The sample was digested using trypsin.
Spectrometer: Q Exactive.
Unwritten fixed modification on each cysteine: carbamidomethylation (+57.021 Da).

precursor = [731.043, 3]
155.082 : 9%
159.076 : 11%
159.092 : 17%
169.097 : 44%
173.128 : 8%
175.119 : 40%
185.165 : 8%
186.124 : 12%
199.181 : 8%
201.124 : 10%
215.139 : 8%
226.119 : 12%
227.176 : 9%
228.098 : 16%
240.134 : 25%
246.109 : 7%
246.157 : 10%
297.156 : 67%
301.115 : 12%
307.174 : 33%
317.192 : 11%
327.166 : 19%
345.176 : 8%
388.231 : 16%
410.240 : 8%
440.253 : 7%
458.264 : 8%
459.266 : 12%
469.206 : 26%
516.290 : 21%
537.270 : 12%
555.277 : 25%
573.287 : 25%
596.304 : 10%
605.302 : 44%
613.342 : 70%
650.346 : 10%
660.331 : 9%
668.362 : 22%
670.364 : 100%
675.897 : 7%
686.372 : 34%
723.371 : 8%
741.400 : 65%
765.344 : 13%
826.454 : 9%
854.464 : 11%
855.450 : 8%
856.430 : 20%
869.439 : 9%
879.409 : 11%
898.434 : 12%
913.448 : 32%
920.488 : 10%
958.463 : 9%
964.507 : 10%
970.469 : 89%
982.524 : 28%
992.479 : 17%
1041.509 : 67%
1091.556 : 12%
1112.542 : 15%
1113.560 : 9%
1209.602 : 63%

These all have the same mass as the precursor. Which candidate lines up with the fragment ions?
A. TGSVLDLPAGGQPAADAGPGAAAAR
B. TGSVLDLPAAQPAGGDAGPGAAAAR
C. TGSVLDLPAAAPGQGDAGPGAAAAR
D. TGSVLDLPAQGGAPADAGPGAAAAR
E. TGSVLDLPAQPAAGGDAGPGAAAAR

Option E. Count of matched b and y ions: 18 for A, 21 for B, 20 for C, 21 for D and 25 for E.

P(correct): 0.99
Peak identities: y1 at 175.119, y2 at 246.157, y3 at 317.192, y4 at 388.231, y5 at 459.266, y6 at 516.290, y7 at 613.342, y7(2+) at 307.174, y8 at 670.364, y9 at 741.400, y10 at 856.430, y11 at 913.448, y12 at 970.469, y13 at 1041.509, y14 at 1112.542, y15 at 1209.602, y15(2+) at 605.302, b2 at 159.076, b3 at 246.109, b4 at 345.176, b5 at 458.264, b6 at 573.287, b7 at 686.372, b9 at 854.464, b10 at 982.524, y16-H2O(2+) at 660.331, b3-H2O at 228.098, b4-H2O at 327.166, b5-H2O at 440.253, b6-H2O at 555.277, b7-H2O at 668.362, b10-H2O at 964.507, int. GP at 155.082, int. PA at 169.097, int. QP at 226.119, int. PAA at 240.134, int. PAQ at 297.156, int. AGGD at 301.115, int. LPAQ at 410.240, int. PAAGGD at 469.206